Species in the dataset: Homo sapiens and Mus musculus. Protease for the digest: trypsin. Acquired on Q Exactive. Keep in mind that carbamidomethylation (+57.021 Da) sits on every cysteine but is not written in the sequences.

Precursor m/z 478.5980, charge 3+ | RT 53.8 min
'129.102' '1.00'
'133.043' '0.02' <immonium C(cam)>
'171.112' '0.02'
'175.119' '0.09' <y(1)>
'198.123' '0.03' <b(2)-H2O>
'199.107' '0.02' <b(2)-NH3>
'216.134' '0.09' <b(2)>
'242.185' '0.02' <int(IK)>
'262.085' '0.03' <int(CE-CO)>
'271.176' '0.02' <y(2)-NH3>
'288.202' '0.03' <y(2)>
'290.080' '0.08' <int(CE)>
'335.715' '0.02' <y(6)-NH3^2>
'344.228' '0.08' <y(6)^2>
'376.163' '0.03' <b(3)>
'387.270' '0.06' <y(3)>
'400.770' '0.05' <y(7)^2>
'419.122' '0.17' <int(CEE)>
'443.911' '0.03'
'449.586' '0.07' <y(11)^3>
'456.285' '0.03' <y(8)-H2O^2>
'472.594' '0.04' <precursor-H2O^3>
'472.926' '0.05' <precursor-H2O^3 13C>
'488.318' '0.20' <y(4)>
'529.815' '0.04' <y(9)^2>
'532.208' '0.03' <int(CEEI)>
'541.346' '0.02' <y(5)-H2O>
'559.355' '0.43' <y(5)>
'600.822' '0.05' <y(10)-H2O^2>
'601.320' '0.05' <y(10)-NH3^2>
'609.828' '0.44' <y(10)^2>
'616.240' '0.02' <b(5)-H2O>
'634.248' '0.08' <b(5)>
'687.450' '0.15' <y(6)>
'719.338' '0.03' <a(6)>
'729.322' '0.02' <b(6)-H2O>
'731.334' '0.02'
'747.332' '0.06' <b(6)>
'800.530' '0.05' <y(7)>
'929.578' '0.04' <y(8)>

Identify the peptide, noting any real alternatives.
SKCEEIKATVIR
Estimated confidence: very strong, 99%